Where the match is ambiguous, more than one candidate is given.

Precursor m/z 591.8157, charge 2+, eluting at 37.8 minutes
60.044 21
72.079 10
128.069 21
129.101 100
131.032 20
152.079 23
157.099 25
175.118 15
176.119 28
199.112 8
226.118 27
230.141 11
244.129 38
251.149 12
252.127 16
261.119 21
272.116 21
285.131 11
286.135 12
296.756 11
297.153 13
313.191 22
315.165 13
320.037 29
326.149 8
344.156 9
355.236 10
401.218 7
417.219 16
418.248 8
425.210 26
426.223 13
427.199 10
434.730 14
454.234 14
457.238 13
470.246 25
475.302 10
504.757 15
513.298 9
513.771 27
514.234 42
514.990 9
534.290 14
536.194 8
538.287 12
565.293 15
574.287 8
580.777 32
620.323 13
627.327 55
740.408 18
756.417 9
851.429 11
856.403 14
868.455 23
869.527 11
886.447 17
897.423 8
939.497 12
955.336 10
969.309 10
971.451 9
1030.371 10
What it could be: {"GVSAQLLSHDR": "99%"}
Elemental formula: C49H83N17O17 | Calculated mass: 1181.6153 Da | Precursor mass error: +1.3 ppm | Bonds covered: 8 of 10 | Protein match: Large ribosomal subunit protein uL2 (rpl2P, I3R7Q6) | Taxon: Haloferax mediterranei | Peptide ends: one end was not made by the enzyme
Assigned peaks:
| m/z | ion |
|---|---|
| 60.044 | immonium S |
| 72.079 | immonium V |
| 129.101 | a(2) |
| 157.099 | b(2) |
| 175.118 | y(1) |
| 226.118 | b(3)-H2O |
| 244.129 | b(3) |
| 297.153 | b(4)-H2O |
| 315.165 | b(4) |
| 425.210 | b(5)-H2O |
| 426.223 | y(7)-NH3 2+ |
| 427.199 | y(3) |
| 434.730 | y(7) 2+ |
| 470.246 | y(8) 2+ |
| 504.757 | b(10) 2+ |
| 513.771 | y(9) 2+ |
| 514.234 | y(4) |
| 627.327 | y(5) |
| 740.408 | y(6) |
| 756.417 | b(8) |
| 851.429 | y(7)-NH3 |
| 868.455 | y(7) |
| 939.497 | y(8) |

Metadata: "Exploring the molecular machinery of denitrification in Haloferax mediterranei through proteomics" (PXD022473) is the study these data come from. The sample was prepared from Haloferax mediterranei ATCC 33500. The peptides come from proteins digested with trypsin. The fragments were produced by CID.